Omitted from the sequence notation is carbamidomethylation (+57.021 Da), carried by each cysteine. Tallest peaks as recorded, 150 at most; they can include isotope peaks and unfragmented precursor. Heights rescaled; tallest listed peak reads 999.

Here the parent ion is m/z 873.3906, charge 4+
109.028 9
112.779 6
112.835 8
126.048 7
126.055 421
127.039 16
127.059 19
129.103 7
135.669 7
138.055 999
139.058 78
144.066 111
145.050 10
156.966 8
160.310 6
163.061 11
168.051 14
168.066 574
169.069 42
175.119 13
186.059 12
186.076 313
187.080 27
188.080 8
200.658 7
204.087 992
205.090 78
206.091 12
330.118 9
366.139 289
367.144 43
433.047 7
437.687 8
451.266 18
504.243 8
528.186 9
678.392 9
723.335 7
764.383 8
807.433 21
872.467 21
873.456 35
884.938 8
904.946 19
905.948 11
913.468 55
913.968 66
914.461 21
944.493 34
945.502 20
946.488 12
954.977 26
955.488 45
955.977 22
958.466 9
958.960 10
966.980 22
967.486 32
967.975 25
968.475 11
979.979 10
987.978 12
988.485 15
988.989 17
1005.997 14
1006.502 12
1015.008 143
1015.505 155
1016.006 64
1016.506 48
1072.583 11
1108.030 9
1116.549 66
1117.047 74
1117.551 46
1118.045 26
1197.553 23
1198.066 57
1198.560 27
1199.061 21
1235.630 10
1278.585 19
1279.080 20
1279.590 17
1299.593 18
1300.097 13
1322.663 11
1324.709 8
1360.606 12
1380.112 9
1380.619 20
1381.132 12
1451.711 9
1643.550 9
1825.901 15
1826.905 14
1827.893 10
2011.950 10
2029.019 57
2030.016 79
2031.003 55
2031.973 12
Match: FLN(HexNAc5Hex4)ESYKHEQVYIR with an M+1 precursor
Certainty: good
Elemental formula: C148H229N27O69
Theoretical neutral mass: 3488.5240 Da
Peak identities: [(175.12, "y1"), (451.27, "y3"), (807.43, "y6"), (944.49, "y7"), (1072.58, "y8"), (1322.66, "y10"), (138.06, "ox HexNAc fragment"), (144.07, "ox HexNAc fragment"), (168.07, "ox HexNAc-2H2O"), (186.08, "ox HexNAc-H2O"), (204.09, "ox HexNAc"), (366.14, "ox HexHexNAc"), (913.47, "Y0^2"), (1015.01, "Y1^2"), (1116.55, "Y2^2"), (1197.55, "Y3^2"), (1278.59, "Y4^2"), (1825.90, "Y0"), (2029.02, "Y1"), (139.06, "ox HexNAc fragment 13C"), (169.07, "ox HexNAc-2H2O 13C"), (187.08, "ox HexNAc-H2O 13C"), (205.09, "ox HexNAc 13C"), (206.09, "ox HexNAc 13C2"), (367.14, "ox HexHexNAc 13C"), (913.97, "Y0^2 13C"), (945.50, "y7 13C"), (1015.51, "Y1^2 13C"), (1016.01, "Y1^2 13C2"), (1016.51, "Y1^2 13C3"), (1117.05, "Y2^2 13C"), (1117.55, "Y2^2 13C2"), (1118.05, "Y2^2 13C3"), (1279.08, "Y4^2 13C"), (1279.59, "Y4^2 13C2"), (1826.91, "Y0 13C"), (1827.89, "Y0 13C2"), (2030.02, "Y1 13C"), (2031.00, "Y1 13C2")]

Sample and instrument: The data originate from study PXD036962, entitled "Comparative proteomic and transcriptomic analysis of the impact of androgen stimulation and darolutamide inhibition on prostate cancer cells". Organism: Homo sapiens. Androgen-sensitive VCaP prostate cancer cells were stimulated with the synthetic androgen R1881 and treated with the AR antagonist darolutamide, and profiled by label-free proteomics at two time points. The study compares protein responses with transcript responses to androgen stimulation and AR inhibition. Conditions of this sample: strain: VCaP; material: prostate cancer cell line. The proteins underwent trypsin digestion. Which instrument and fragmentation? Q Exactive Plus and HCD.